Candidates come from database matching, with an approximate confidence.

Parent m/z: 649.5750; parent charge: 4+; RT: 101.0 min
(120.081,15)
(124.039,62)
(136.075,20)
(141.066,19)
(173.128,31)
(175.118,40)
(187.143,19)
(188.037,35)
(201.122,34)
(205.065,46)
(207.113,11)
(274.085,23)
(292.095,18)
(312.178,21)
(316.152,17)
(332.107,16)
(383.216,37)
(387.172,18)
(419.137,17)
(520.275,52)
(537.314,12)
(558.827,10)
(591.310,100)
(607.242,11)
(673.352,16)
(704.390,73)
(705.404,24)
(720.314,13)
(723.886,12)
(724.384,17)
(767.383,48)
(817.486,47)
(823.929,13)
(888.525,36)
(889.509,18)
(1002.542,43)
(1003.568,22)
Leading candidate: GM[+15.9949]SISDLAGTLSTDDLNALIAHAHR
Probability: 0.99
Close rivals: nothing close
Share of listed intensity explained: 75%
Bond coverage: 17 of 24
Protein's organism: Rattus norvegicus
Measured neutral mass: 2594.271 Da
Residues whose order the peaks leave open: G1-M2, I4-D6, A8-T10, D14-L16
Fragment matches:
ion	m/z
b2-CH4SO	141.066
int SI-CO	173.128
y1	175.118
int SI	201.122
b2	205.065
b3-H2O	274.085
b3	292.095
y2	312.178
int ISD	316.152
int TDD	332.107
y3	383.216
b4-H2O	387.172
y4	520.275
y5	591.310
b6	607.242
y12 2+	673.352
y6	704.390
b7	720.314
y13 2+	723.886
y13 2+ isotope	724.384
y14 2+	767.383
y7	817.486
y15 2+	823.929
y8	888.525
y9	1002.542

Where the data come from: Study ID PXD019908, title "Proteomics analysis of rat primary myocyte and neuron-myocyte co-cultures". Taxon: Rattus norvegicus. The proteins underwent trypsin digestion. Mass spectrometer used: Q Exactive.